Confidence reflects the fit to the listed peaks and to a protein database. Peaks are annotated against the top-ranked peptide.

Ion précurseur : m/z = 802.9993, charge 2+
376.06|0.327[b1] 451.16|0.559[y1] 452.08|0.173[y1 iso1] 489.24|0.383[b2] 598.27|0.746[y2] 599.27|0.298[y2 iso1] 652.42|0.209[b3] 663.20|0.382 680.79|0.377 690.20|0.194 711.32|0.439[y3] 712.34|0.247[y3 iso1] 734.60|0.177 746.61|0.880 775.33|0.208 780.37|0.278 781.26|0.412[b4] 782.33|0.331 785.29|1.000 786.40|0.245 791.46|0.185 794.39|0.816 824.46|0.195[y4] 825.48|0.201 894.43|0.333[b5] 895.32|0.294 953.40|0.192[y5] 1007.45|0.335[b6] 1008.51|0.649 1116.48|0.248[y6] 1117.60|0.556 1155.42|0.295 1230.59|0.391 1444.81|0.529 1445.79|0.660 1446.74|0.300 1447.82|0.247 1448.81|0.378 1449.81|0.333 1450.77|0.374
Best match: [+304.2071]-AIYELLFK[+304.2071]
Conf.: confident, 99%
Could also be: n/a
Elemental formula: C66[13C]14H127N11[15N]4O18
Monoisotopic mass: 1603.9835 Da
Error: +0.4 ppm
Cleavages seen: 7 of 7
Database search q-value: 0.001
Precursor neutral mass: 1603.984 Da

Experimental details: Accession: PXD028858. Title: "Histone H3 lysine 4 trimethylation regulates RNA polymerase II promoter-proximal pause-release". The sample derives from Mus musculus. Sample conditions: strain: E14 embryonic stem cells, DPY30-mAID; material: cells; extract: immunoprecipitate; mixed conditions: vehicle (DMSO) 0 h and auxin 8 h; anti-RNA polymerase II and IgG control pull-downs. Digestion protease: trypsin. The spectra come from Orbitrap Fusion Lumos, and fragmentation was by CID. Low-resolution MS/MS; allow 0.5 m/z on fragment masses.